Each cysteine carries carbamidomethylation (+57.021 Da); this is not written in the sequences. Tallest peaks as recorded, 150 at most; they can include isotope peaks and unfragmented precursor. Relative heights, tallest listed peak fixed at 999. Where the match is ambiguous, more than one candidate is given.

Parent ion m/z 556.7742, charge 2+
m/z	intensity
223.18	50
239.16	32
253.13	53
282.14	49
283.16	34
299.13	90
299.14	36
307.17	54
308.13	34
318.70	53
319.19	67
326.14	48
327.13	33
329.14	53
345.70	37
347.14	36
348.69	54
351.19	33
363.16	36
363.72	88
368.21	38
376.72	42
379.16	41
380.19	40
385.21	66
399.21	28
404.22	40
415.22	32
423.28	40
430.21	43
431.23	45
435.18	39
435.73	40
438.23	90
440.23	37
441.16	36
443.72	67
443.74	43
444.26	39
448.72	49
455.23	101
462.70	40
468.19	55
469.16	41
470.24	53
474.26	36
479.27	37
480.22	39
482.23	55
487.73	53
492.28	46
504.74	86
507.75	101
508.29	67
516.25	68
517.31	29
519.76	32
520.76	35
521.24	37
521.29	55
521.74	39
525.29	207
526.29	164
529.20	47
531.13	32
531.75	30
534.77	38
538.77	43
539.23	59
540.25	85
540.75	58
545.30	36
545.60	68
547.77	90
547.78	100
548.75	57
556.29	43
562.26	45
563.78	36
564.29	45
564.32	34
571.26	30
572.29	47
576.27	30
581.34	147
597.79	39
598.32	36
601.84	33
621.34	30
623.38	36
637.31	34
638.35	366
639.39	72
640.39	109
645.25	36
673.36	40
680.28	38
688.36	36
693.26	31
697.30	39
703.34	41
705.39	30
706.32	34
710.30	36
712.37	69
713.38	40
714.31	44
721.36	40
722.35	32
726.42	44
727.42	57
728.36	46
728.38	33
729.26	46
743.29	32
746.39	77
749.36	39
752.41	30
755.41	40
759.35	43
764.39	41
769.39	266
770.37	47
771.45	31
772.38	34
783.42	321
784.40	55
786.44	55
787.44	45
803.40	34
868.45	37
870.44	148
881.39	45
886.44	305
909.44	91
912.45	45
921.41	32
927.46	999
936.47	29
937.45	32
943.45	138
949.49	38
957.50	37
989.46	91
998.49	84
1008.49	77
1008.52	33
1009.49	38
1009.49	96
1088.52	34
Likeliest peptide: NAGTMSLSGFK [99%]
PTMs: none
Calculated monoisotopic mass: 1111.5332 Da
Share of listed intensity explained: 25%
Backbone bonds with an ion: 6 of 10
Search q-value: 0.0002
Residues the ladder does not order: S6-L7, S8-K11
Peak annotations:
326.14	b(4)-H2O
327.13	b(4)-NH3
385.21	y(7)++
435.73	y(8)++
438.23	y(4)
455.23	y(9)-H2O++
547.77	precursor-H2O++
638.35	y(6)
769.39	y(7)
870.44	y(8)
909.44	y(9)-H2O
927.46	y(9)
998.49	y(10)

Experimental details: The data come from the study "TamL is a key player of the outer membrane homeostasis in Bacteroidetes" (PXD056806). The sample was obtained from Flavobacterium johnsoniae. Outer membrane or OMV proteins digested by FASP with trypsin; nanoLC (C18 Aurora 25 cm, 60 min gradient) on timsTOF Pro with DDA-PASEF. The sample: medium: CYE medium. Digest: trypsin. Acquired on timsTOF Pro.